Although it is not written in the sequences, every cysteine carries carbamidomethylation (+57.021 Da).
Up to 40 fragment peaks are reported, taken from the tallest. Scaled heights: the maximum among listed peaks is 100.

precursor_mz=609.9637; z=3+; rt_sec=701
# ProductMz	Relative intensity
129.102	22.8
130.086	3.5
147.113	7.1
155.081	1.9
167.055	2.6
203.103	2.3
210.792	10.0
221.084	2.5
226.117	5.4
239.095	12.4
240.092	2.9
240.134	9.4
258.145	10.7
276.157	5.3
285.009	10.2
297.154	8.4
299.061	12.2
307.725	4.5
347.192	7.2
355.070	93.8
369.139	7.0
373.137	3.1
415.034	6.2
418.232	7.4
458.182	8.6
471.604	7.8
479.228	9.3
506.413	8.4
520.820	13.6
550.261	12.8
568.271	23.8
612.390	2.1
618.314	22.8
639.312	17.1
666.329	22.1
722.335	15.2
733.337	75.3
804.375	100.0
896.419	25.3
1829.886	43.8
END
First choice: [Gln->pyro-Glu]-QAADKAAQEKADAEAAEK (0.99)
Modified residues: cyclisation to pyroglutamate on the N-terminus
Elemental formula: C75H122N22O31
From protein: Uncharacterized protein (CHLRE_11g467535v5, A8JF47)
Position in protein: 389-406
Species: Chlamydomonas reinhardtii
Order taken from the database: Q1-D4, Q8-E9, A13-E14
Explained peaks: y8 = 804.375, y7 = 733.337, b9 = 896.419, b6 = 568.271, y1-H2O = 129.102, y6 = 618.314, y13++ = 666.329, b7 = 639.312, b6-H2O = 550.261, y2-H2O = 258.145, b5-H2O = 479.228, y4 = 418.232, y3 = 347.192, y1 = 147.113, b4 = 369.139, a3 = 226.117, y2 = 276.157, y1-NH3 = 130.086, a2 = 155.081

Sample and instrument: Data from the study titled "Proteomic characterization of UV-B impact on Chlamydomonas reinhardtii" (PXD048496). The biological source of the sample is Chlamydomonas reinhardtii. Sample details: material: cells, membrane-enriched pellet; treatment: control (UV-B blocked); time: 16 h; medium: High Salt Medium. Digest: trypsin. Source instrument: Q Exactive HF.